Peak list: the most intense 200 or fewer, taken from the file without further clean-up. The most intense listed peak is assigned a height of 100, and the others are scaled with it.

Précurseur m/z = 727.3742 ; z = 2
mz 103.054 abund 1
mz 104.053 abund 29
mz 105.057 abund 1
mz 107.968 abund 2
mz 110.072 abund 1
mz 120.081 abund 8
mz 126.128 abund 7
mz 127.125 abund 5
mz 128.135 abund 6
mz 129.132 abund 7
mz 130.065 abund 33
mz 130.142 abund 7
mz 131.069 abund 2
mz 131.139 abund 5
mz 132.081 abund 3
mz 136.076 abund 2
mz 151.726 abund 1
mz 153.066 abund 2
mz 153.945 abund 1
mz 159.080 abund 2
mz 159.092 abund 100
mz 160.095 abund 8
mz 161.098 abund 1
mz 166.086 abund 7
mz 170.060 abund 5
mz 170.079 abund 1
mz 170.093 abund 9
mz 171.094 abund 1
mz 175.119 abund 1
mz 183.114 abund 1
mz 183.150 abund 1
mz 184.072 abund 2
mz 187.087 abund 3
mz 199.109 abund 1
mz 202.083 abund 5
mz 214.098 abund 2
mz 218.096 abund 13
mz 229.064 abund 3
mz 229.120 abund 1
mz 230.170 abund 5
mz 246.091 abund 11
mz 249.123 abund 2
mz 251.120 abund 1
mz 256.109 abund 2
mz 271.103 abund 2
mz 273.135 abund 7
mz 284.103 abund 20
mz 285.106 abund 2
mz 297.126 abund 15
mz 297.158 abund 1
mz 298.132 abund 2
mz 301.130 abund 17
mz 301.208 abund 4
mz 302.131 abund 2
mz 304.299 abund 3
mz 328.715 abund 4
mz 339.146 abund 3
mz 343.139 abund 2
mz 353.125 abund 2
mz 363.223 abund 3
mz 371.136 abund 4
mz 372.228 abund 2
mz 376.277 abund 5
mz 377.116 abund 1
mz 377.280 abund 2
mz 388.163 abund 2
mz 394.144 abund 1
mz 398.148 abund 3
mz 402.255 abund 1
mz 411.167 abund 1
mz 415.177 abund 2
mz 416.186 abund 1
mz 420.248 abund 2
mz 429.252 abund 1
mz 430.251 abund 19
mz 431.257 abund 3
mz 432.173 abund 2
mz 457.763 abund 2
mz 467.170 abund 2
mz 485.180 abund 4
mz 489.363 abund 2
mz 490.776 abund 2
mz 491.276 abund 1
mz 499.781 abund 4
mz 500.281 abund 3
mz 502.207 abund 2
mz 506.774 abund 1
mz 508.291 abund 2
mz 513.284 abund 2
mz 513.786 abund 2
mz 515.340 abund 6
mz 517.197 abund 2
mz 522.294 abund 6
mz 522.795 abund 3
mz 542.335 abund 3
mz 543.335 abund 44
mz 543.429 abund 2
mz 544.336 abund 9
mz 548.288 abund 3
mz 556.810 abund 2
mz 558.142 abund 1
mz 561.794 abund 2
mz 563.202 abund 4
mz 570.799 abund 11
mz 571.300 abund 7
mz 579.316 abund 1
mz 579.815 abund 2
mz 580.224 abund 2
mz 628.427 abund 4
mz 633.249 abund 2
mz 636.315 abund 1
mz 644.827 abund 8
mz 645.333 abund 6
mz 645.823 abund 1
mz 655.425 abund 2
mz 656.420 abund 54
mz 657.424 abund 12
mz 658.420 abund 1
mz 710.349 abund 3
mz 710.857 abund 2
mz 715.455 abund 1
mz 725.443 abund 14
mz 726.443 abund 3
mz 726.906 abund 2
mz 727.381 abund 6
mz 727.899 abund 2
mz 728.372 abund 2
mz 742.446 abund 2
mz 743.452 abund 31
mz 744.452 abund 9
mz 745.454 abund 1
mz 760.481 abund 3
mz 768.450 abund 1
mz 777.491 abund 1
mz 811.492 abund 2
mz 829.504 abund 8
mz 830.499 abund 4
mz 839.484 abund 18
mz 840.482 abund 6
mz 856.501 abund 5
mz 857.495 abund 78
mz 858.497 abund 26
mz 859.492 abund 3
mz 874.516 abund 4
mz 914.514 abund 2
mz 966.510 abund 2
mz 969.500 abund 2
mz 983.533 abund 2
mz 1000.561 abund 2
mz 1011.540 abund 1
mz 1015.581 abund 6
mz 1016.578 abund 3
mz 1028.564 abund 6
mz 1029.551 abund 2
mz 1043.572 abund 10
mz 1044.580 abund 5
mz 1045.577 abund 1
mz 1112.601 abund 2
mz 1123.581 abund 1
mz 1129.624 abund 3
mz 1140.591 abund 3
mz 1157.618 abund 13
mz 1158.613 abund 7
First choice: (tmt)-AEILSNWNMF
Assignment confidence: very high, 99%
Runners-up: none in contention
Share of listed intensity explained: 69% | Bonds covered: 9 of 9 | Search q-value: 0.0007 | Termini: one end was not made by the enzyme | Order not shown by the fragments: none
Peak assignments:
- W immonium, 159.092
- b6+, 857.495
- b4+, 656.420
- b3+, 543.335
- b5+, 743.452
- M immonium, 104.053
- b6+ isotope, 858.497
- b2+, 430.251
- b6-H2O+, 839.484
- int NW, 301.130
- y2+, 297.126
- b5-H2O+, 725.443
- b8+, 1157.618
- int NM-CO, 218.096
- b4+ isotope, 657.424
- int NM, 246.091
- b7+, 1043.572
- b3+ isotope, 544.336
- b5+ isotope, 744.452
- a6+, 829.504
- W immonium isotope, 160.095
- F immonium, 120.081
- reporter ion, 129.132
- b8+ isotope, 1158.613
- int NW-CO, 273.135
- y1+, 166.086
- reporter ion, 126.128
- reporter ion, 130.142
- b6-H2O+ isotope, 840.482
- a3+, 515.340
- reporter ion, 128.135
- a7+, 1015.581
- reporter ion, 131.139
- cleaved tag, 230.170
- b7+ isotope, 1044.580
- int SN, 202.083
- reporter ion, 127.125
- a4+, 628.427
- b1+, 301.208
- a7+ isotope, 1016.578
- b5-H2O+ isotope, 726.443
- b2+ isotope, 431.257
- a8+, 1129.624
- b8-NH3+, 1140.591
- int NW isotope, 302.131
- y4-NH3+, 580.224
- y2+ isotope, 298.132
- int SNWN, 502.207
- int WNM, 432.173
- int SN-H2O, 184.072
- int SNW, 388.163
- a5+, 715.455
- a2+, 402.255
- y3-NH3+, 394.144
- b5+ 2nd isotope, 745.454
- y3+, 411.167
- b7+ 2nd isotope, 1045.577
- W immonium 2nd isotope, 161.098
- M immonium isotope, 105.057

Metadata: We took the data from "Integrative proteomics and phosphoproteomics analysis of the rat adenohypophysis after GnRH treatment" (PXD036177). In terms of species, the sample is from Rattus norvegicus. Recorded for this sample: material: adenohypophysis; multiplexed conditions: negative control and GnRH (gonadorelin) treated. The peptides result from digestion with trypsin. Recorded with HCD fragmentation (instrument: Q Exactive HF).